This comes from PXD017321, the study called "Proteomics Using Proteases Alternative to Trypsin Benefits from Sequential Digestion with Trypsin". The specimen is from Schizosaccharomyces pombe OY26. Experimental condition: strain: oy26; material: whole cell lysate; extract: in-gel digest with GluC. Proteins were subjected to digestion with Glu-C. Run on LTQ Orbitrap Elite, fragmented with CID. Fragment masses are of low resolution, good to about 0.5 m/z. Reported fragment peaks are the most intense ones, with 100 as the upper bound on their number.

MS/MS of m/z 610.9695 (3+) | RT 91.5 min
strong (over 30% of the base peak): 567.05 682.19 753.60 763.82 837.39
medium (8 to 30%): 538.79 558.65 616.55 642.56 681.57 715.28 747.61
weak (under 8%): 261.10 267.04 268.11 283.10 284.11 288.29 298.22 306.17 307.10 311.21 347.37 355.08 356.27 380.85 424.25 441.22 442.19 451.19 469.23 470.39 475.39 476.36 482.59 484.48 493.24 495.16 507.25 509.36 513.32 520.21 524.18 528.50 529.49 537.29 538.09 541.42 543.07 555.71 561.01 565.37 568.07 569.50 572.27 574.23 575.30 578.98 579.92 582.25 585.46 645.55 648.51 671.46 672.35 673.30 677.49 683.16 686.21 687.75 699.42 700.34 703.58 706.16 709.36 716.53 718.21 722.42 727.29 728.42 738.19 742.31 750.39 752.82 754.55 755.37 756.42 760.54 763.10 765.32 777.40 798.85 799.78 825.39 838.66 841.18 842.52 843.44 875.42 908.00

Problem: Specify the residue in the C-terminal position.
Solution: Glutamate [E].

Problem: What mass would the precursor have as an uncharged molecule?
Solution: M = (m/z − 1.00728) × 3 = 1829.887 Da.

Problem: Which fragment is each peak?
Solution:
306.17  b3
380.85  y7^2
451.19  b4-H2O
469.23  b4
470.39  b4 13C
558.65  y15^3 or y11-NH3^2
567.05  y11^2
616.55  y12^2
682.19  y13^2
699.42  b6
700.34  b6 13C
763.82  y14^2
837.39  y15^2

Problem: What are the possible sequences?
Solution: SAFYMVGSIDDAVKKAE (secure, 99%)

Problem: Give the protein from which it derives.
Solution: ATP synthase subunit beta, mitochondrial (atp2, P22068), residues 501 to 517.